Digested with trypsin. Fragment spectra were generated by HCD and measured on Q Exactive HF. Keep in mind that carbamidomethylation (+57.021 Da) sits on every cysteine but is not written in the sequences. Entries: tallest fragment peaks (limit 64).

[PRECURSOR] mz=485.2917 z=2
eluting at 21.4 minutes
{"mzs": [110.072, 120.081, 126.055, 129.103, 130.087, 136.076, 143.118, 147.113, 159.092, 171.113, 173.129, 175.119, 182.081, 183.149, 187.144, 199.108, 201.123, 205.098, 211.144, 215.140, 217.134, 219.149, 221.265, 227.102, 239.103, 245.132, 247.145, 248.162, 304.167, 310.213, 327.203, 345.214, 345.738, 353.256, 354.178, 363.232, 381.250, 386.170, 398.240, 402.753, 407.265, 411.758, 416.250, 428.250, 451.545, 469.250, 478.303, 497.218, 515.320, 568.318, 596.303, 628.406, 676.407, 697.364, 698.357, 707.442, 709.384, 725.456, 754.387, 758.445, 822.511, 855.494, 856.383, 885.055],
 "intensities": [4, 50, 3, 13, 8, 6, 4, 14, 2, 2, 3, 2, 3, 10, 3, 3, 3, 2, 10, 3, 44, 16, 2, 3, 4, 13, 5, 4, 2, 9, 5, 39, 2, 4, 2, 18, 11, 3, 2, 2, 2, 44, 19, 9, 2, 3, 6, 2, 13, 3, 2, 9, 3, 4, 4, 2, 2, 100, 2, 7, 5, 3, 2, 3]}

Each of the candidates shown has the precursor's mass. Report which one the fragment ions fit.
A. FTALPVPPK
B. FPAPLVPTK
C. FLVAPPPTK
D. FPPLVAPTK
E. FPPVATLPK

Answer: D
Matching b and y ions: 3 for A, 8 for B, 5 for C, 11 for D and 7 for E.

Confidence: very high
Assignments:
mz,ion
147.113,y1 +K
248.162,y2 +T
345.214,y3 +P
416.250,y4 +A
515.320,y5 +V
628.406,y6 +L
725.456,y7 +P
363.232,y7 2+
822.511,y8 +P
411.758,y8 2+
245.132,b2 +FP
129.103,y1-H2O
130.087,y1-NH3
327.203,y3-H2O
398.240,y4-H2O
707.442,y7-H2O
402.753,y8-H2O 2+
217.134,a2
143.118,internal-VA-CO
171.113,internal-VA
183.149,internal-PL-CO
199.108,internal-PT
211.144,internal-PL
310.213,internal-PLV
381.250,internal-PLVA
407.265,internal-PPLV
478.303,internal-PPLVA
120.081,immonium F